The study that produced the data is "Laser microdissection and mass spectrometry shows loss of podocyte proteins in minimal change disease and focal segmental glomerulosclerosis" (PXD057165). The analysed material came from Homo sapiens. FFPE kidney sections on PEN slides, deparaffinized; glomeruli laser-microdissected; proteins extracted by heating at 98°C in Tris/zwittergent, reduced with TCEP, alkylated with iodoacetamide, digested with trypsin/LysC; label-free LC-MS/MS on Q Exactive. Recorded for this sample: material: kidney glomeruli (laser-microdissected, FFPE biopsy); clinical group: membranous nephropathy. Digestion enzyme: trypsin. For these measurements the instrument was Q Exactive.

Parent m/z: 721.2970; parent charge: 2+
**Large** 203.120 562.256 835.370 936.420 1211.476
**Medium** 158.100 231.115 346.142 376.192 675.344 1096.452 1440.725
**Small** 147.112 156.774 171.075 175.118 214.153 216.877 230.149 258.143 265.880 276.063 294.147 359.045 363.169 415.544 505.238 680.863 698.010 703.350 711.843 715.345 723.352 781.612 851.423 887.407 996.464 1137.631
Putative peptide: MVDC[Carbamidomethyl]TC[Carbamidomethyl]LGEGSGR, probability 99%
Modifications: carbamidomethylation on C4 and carbamidomethylation on C6; Molecular formula: C54H92N18O22S3; Error: -0.1 ppm; Share of listed intensity explained: 79%; Backbone bonds with an ion: 9 of 12; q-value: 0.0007; From protein: Fibronectin (FN1, P02751); Protein positions: 210-222; Neutral mass: 1440.579 Da; Specificity: one end was not made by the enzyme
Peak labels: 175.118 = y1+, 203.120 = a2+, 231.115 = b2+, 276.063 = internal DC[Carbamidomethyl], 346.142 = b3+, 376.192 = y4+, 505.238 = y5+, 562.256 = y6+, 675.344 = y7+, 835.370 = y8+, 936.420 = y9+, 1096.452 = y10+, 1211.476 = y11+